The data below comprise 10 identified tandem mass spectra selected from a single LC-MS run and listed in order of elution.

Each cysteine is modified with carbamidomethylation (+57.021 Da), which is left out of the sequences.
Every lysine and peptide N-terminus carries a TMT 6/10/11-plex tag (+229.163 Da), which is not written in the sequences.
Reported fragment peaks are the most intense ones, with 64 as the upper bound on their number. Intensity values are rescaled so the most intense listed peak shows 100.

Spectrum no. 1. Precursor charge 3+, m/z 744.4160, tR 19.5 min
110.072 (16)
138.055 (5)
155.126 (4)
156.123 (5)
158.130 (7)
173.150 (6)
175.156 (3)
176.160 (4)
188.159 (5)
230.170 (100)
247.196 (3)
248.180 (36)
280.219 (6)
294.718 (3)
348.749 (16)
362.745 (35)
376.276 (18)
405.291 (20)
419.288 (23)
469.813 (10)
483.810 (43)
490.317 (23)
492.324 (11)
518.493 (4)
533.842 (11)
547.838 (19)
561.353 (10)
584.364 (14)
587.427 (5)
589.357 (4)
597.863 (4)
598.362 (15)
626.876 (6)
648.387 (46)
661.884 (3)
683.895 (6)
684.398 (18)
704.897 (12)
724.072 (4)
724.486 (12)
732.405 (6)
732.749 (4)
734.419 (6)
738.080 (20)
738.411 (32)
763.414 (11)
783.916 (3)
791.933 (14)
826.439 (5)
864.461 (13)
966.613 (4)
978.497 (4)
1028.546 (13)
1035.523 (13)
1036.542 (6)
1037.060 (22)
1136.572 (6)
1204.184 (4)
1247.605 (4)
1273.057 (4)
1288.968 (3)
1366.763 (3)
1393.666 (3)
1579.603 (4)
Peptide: KHLEQTGNTDSANK via the M+1 peak (confident, 99%)
Chemical formula: C86[13C]12H163N24[15N]3O31
Matched intensity: 67%
Order not shown by the fragments: none
Interpreted peaks: y1+ at 376.28; y2+ at 490.32; y3+ at 561.35; y4+ at 648.39; y5+ at 763.41; y6+ at 864.46; y7+ at 978.50; y8+ at 1035.52; y9+ at 1136.57; y11+ at 1393.67; b1+ at 587.43; b2+ at 724.49; b2++ at 362.75; b3++ at 419.29; b4+ at 966.61; b4++ at 483.81; b5++ at 547.84; b6++ at 598.36; b7++ at 626.88; b8++ at 683.90; b9++ at 734.42; b10++ at 791.93; y10-NH3+ at 1247.61; b6-H2O++ at 589.36; b11-H2O++ at 826.44; p-H2O+++ at 738.08; p-NH3+++ at 738.41; imm H at 110.07; intact tag at 230.17; b8++ M+1 at 684.40

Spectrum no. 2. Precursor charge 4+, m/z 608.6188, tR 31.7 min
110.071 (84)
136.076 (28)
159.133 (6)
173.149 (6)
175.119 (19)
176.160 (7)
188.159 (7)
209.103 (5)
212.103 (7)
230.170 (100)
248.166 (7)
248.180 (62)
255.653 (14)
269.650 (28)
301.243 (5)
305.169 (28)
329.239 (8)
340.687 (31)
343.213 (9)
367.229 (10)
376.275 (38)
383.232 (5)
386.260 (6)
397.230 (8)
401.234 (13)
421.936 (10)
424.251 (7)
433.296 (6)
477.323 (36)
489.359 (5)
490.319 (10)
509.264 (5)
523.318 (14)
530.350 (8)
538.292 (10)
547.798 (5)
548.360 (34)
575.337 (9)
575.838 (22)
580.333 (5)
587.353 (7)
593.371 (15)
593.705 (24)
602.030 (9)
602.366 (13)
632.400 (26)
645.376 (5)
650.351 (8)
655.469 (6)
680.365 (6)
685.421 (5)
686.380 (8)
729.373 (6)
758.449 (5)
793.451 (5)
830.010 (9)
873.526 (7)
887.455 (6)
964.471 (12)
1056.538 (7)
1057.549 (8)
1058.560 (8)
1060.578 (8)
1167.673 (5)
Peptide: GNHAAILKPLANSHATK via the M+1 peak (confident, 99%)
Chemical formula: C100[13C]12H187N28[15N]3O28
Matched intensity: 57%
Order not shown by the fragments: G1-N2, L7-K8, P9-N12
Interpreted peaks: y1+ at 376.28; y2+ at 477.32; y3+ at 548.36; y4+ at 685.42; y4++ at 343.21; y9+ at 1167.67; b2+ at 401.23; b3+ at 538.29; b3++ at 269.65; b4++ at 305.17; b5+ at 680.37; b5++ at 340.69; b6+ at 793.45; b6++ at 397.23; b8++ at 632.40; b8+++ at 421.94; b12++ at 830.01; b13++ at 873.53; y3-H2O+ at 530.35; y9-H2O++ at 575.34; int(HA) at 209.10; int(AILK) at 655.47; imm H at 110.07; intact tag at 230.17; y9-H2O++ M+1 at 575.84

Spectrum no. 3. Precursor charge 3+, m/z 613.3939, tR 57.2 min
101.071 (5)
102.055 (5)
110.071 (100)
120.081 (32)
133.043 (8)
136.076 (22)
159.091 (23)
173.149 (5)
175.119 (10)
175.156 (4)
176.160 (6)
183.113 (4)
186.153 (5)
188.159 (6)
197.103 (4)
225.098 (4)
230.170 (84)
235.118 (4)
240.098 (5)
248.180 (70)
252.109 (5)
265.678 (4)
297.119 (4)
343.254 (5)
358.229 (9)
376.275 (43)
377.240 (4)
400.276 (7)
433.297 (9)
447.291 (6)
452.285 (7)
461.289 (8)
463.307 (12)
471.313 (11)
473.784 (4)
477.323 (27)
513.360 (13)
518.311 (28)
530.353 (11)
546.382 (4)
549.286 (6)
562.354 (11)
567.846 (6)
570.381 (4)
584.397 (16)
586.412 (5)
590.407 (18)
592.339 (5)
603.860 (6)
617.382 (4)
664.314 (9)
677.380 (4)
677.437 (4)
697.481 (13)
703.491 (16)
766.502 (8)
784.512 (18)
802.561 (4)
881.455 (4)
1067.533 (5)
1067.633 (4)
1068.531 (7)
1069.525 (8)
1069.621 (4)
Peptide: QILISHNVLITK via the M+1 peak (confident, 99%)
Chemical formula: C79[13C]8H151N19[15N]2O21
Matched intensity: 53%
Order not shown by the fragments: none
Interpreted peaks: y1+ at 376.28; y2+ at 477.32; y3+ at 590.41; y4+ at 703.49; y5+ at 802.56; b1+ at 358.23; b2+ at 471.31; b3+ at 584.40; b4+ at 697.48; b5+ at 784.51; b6++ at 461.29; b7++ at 518.31; b8++ at 567.85; b5-H2O+ at 766.50; b6-H2O++ at 452.29; int(SH-CO) at 197.10; int(SH) at 225.10; int(HN) at 252.11; imm Q at 101.07; imm H at 110.07; intact tag at 230.17

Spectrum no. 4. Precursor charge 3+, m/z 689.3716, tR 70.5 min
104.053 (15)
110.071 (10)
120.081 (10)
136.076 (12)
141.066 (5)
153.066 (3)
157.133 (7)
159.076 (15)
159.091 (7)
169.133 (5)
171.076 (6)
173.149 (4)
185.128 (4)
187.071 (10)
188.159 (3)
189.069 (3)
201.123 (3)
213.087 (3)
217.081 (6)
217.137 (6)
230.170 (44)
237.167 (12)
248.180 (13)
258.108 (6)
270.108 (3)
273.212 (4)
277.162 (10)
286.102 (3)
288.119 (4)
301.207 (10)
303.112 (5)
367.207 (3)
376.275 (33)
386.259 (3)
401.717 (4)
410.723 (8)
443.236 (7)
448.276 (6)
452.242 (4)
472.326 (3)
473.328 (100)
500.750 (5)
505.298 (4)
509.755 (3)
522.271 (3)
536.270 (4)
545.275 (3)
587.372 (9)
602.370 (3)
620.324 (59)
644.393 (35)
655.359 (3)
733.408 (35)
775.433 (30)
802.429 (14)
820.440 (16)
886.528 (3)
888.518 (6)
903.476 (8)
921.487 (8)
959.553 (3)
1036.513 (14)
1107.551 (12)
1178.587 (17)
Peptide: AFGDLSTN[+0.9840]AAIMGNPK (confident, 99%)
Chemical formula: C85[13C]8H150N20[15N]2O28S
Matched intensity: 79%
Order not shown by the fragments: none
Interpreted peaks: y1+ at 376.28; y2+ at 473.33; y2++ at 237.17; y3+ at 587.37; y4+ at 644.39; y5+ at 775.43; y6+ at 888.52; y7+ at 959.55; b1+ at 301.21; b2+ at 448.28; b3+ at 505.30; b4+ at 620.32; b5+ at 733.41; b6+ at 820.44; b7+ at 921.49; b8+ at 1036.51; b9+ at 1107.55; b10+ at 1178.59; b6-H2O+ at 802.43; b7-H2O+ at 903.48; a1+ at 273.21; int(AI-CO) at 157.13; int(N[+0.9840]A-CO) at 159.08; int(AI) at 185.13; int(N[+0.9840]A) at 187.07; int(MG) at 189.07; int(LS) at 201.12; int(TN[+0.9840]) at 217.08; int(N[+0.9840]AA) at 258.11; int(TN[+0.9840]A-H2O) at 270.11; int(TN[+0.9840]A) at 288.12; int(MGN) at 303.11; imm M at 104.05; imm F at 120.08; intact tag at 230.17

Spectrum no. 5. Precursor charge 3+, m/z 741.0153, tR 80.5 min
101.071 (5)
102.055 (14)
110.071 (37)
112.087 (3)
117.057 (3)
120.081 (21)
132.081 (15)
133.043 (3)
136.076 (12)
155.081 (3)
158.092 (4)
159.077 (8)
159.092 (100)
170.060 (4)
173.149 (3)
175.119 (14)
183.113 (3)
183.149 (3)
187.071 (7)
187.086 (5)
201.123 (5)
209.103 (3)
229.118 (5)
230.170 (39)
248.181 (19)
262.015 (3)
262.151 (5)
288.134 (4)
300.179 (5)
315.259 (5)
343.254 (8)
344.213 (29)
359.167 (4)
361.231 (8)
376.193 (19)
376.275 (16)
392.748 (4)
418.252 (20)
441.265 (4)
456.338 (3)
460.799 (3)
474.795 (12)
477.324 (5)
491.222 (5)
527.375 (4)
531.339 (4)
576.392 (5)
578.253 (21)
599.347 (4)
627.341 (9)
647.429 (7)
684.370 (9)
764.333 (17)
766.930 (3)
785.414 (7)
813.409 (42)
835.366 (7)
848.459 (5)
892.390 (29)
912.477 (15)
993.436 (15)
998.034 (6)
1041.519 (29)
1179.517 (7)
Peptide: NPWGEVEWTGAWSDNSR via the M+1 peak (confident, 99%)
Chemical formula: C96[13C]4H139N26[15N]O31
Matched intensity: 65%
Order not shown by the fragments: none
Interpreted peaks: y1+ at 175.12; y2+ at 262.15; y3+ at 376.19; y4+ at 491.22; y5+ at 578.25; y6+ at 764.33; y7+ at 835.37; y8+ at 892.39; y9+ at 993.44; y10+ at 1179.52; b1+ at 344.21; b2+ at 441.27; b3+ at 627.34; b4+ at 684.37; b5+ at 813.41; b6+ at 912.48; b7+ at 1041.52; y1-NH3+ at 158.09; y3-NH3+ at 359.17; a3+ at 599.35; a5+ at 785.41; int(TG) at 159.08; int(GE) at 187.07; int(EV-CO) at 201.12; int(EV) at 229.12; int(WT) at 288.13; imm E at 102.06; imm R-NH3 at 112.09; imm W at 159.09; intact tag at 230.17

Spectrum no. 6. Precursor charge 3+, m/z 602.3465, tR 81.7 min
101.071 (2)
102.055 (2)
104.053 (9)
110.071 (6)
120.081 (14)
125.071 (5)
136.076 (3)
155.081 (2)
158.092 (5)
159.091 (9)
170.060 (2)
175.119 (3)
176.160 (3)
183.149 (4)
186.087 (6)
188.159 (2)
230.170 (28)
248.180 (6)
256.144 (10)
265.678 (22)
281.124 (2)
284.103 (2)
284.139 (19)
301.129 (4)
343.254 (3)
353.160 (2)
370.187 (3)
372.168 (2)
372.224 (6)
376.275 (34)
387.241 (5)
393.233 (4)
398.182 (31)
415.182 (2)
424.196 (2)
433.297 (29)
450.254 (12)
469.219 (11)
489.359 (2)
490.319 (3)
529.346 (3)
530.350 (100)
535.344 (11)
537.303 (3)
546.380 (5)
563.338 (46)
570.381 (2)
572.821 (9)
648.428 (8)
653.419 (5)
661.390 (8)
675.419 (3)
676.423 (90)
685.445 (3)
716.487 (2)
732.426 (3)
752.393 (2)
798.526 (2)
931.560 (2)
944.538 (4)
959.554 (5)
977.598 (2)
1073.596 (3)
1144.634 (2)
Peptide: YGLLPWNAMPGK (confident, 99%)
Chemical formula: C80[13C]8H135N17[15N]2O19S
Matched intensity: 80%
Specificity: one end was not made by the enzyme
Order not shown by the fragments: P5-W6
Interpreted peaks: y1+ at 376.28; y2+ at 433.30; y3+ at 530.35; y3++ at 265.68; y4+ at 661.39; y5+ at 732.43; b1+ at 393.23; b2+ at 450.25; b3+ at 563.34; b4+ at 676.42; b6+ at 959.55; b7+ at 1073.60; b8+ at 1144.63; a3+ at 535.34; a4+ at 648.43; a6+ at 931.56; int(PG) at 155.08; int(NA-CO) at 158.09; int(NA) at 186.09; int(PW-CO) at 256.14; int(PW) at 284.14; int(WN) at 301.13; int(WNA) at 372.17; int(PWN) at 398.18; int(PWNA) at 469.22; imm M at 104.05; imm Y at 136.08; imm W at 159.09; intact tag at 230.17

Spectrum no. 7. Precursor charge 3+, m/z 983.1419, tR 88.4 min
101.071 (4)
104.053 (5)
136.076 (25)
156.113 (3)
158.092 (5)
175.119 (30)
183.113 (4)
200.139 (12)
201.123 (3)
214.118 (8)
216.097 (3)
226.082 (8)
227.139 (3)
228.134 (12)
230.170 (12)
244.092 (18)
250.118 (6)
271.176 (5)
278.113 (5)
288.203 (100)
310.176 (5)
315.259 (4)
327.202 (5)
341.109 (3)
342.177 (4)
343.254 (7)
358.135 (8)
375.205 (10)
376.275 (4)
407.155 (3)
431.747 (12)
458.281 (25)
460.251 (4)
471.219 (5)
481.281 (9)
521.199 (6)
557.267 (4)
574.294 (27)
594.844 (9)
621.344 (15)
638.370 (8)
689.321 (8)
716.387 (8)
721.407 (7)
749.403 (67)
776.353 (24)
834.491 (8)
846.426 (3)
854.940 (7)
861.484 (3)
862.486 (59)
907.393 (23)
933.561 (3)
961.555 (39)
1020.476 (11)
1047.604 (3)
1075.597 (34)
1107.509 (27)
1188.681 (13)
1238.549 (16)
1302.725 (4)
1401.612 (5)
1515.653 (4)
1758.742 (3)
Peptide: IDYQLVNINENYMSLMSDNGDIR via the M+1 peak (confident, 99%)
Chemical formula: C123[13C]4H201N32[15N]O43S2
Matched intensity: 89%
Order not shown by the fragments: G20-D21
Interpreted peaks: y1+ at 175.12; y2+ at 288.20; y4+ at 460.25; y5+ at 574.29; y6+ at 689.32; y7+ at 776.35; y8+ at 907.39; y9+ at 1020.48; y10+ at 1107.51; y11+ at 1238.55; y12+ at 1401.61; y13+ at 1515.65; y15+ at 1758.74; b1+ at 343.25; b2+ at 458.28; b3+ at 621.34; b4+ at 749.40; b5+ at 862.49; b6+ at 961.56; b7+ at 1075.60; b8+ at 1188.68; b9+ at 1302.73; y1-NH3+ at 158.09; y2-NH3+ at 271.18; y5-NH3+ at 557.27; a1+ at 315.26; a4+ at 721.41; a5+ at 834.49; a6+ at 933.56; a7+ at 1047.60; int(SL-H2O) at 183.11; int(NI-CO) at 200.14; int(SL) at 201.12; int(VN) at 214.12; int(NE-CO) at 216.10; int(NE-H2O) at 226.08; int(NI) at 228.13; int(NE) at 244.09; int(NY-CO) at 250.12; int(NY) at 278.11; int(LVN) at 327.20; int(NIN) at 342.18; int(NEN) at 358.14; int(DYQ) at 407.16; int(NINE) at 471.22; int(NENY) at 521.20; imm Q at 101.07; imm M at 104.05; imm Y at 136.08; intact tag at 230.17

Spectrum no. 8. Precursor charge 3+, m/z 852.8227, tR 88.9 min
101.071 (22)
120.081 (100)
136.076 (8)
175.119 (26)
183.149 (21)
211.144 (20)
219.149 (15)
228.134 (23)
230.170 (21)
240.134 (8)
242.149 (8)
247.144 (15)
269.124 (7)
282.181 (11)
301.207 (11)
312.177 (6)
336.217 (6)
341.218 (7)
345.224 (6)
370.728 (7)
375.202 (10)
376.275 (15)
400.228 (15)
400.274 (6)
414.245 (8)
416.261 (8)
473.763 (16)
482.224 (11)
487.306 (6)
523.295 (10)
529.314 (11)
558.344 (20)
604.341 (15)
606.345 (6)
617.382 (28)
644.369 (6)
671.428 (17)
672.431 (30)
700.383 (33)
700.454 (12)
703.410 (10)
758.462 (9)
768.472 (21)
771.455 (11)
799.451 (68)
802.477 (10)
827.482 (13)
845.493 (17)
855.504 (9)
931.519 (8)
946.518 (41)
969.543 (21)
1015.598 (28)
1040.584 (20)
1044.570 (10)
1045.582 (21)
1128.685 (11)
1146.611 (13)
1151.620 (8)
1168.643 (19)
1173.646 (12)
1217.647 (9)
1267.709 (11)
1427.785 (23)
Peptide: AIDNGVFVQLVQANSPAALAGLR via the M+3 peak (confident, 99%)
Chemical formula: C111[13C]4H190N31[15N]O33
Matched intensity: 56%
Order not shown by the fragments: I2-D3, N4-G5, P16-L19, G21-L22
Interpreted peaks: y1+ at 175.12; y3+ at 345.22; y4+ at 416.26; y8+ at 768.47; y9+ at 855.50; y10+ at 969.54; y11+ at 1040.58; y12+ at 1168.64; y13+ at 1267.71; b1+ at 301.21; b3+ at 529.31; b5+ at 700.38; b6+ at 799.45; b7+ at 946.52; b8+ at 1045.58; b9+ at 1173.65; y12-NH3+ at 1151.62; a6+ at 771.46; int(VF-CO) at 219.15; int(VQ) at 228.13; int(PAA) at 240.13; int(QL) at 242.15; int(VF) at 247.14; int(VQL) at 341.22; int(FVQ) at 375.20; imm Q at 101.07; imm F at 120.08; intact tag at 230.17

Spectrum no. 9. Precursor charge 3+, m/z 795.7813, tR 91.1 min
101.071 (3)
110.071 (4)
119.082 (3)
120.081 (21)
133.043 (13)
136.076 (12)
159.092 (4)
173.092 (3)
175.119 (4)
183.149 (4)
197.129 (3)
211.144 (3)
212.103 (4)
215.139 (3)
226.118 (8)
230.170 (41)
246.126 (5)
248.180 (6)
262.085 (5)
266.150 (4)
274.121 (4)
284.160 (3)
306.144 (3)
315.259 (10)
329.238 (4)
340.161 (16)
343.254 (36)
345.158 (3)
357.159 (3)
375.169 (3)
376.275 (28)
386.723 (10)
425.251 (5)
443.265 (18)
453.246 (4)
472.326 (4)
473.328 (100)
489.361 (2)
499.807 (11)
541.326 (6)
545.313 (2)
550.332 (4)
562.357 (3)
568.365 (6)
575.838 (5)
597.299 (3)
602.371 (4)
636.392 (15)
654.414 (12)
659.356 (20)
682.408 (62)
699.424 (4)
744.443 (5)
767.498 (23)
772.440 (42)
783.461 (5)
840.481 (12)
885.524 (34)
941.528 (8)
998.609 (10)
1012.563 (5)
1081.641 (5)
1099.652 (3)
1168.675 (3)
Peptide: VESNLILTCLATGFYPK via the M+1 peak (confident, 99%)
Chemical formula: C104[13C]8H180N22[15N]2O30S
Matched intensity: 58%
Order not shown by the fragments: E2-S3, C9-L10
Interpreted peaks: y1+ at 376.28; y2+ at 473.33; y3+ at 636.39; y4+ at 783.46; y5+ at 840.48; y6+ at 941.53; y7+ at 1012.56; b1+ at 329.24; b3+ at 545.31; b4+ at 659.36; b5+ at 772.44; b6+ at 885.52; b7+ at 998.61; b8+ at 1099.65; b8-H2O+ at 1081.64; a5+ at 744.44; int(AT) at 173.09; int(LT-H2O) at 197.13; int(LT) at 215.14; int(CL-CO) at 246.13; int(TC) at 262.09; int(CL) at 274.12; int(TGF) at 306.14; int(CLA) at 345.16; int(LTC-H2O) at 357.16; int(LTC) at 375.17; imm F at 120.08; imm C(cam) at 133.04; imm Y at 136.08; intact tag at 230.17

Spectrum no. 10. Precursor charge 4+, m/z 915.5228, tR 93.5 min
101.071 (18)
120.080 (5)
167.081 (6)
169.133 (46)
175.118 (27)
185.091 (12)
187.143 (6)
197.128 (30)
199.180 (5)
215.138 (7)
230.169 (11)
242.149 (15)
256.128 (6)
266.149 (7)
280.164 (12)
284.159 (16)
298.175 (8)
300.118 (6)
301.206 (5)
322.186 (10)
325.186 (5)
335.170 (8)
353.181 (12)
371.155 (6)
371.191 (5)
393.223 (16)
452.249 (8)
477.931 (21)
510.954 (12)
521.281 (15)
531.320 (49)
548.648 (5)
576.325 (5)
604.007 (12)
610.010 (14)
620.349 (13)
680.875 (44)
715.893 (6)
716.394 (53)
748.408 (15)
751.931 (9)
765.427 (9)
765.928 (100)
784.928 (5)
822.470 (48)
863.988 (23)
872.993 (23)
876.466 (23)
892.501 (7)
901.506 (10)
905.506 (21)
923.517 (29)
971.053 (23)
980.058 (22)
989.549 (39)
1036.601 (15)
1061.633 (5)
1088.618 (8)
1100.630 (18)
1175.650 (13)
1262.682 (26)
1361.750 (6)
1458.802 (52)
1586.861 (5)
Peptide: ASTSQKPSDAVLTTLLQPVSSVIQQVQAFR via the M+1 peak (confident, 99%)
Chemical formula: C156[13C]8H275N41[15N]2O50
Matched intensity: 83%
Order not shown by the fragments: S2-K6, P7-D9
Interpreted peaks: y1+ at 175.12; y2+ at 322.19; y3+ at 393.22; y4+ at 521.28; y5+ at 620.35; y6+ at 748.41; y7+ at 876.47; y8+ at 989.55; y9+ at 1088.62; y10+ at 1175.65; y11+ at 1262.68; y12+ at 1361.75; y13+ at 1458.80; y14+ at 1586.86; b1+ at 301.21; b6+ at 1061.63; b6++ at 531.32; b9++ at 680.88; b10++ at 716.39; b11++ at 765.93; b12++ at 822.47; b13++ at 872.99; b14++ at 923.52; b15++ at 980.06; b16++ at 1036.60; b17++ at 1100.63; y14-H2O++ at 784.93; b13-H2O++ at 863.99; b15-H2O++ at 971.05; int(PS-H2O) at 167.08; int(PV-CO) at 169.13; int(PS) at 185.09; int(LT-CO) at 187.14; int(PV) at 197.13; int(LT) at 215.14; int(LQ) at 242.15; int(PVS-H2O) at 266.15; int(PVS) at 284.16; int(PSD) at 300.12; int(QPV) at 325.19; int(PSDA) at 371.16; int(PVSS) at 371.19; imm Q at 101.07; imm F at 120.08; intact tag at 230.17

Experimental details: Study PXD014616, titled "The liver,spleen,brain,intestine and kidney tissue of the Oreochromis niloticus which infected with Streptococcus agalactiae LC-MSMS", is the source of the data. The sample is from Oreochromis niloticus niloticus. Sample conditions: fraction: 10. Proteins were cut into peptides with trypsin. Note that the data were acquired on Q Exactive with HCD fragmentation.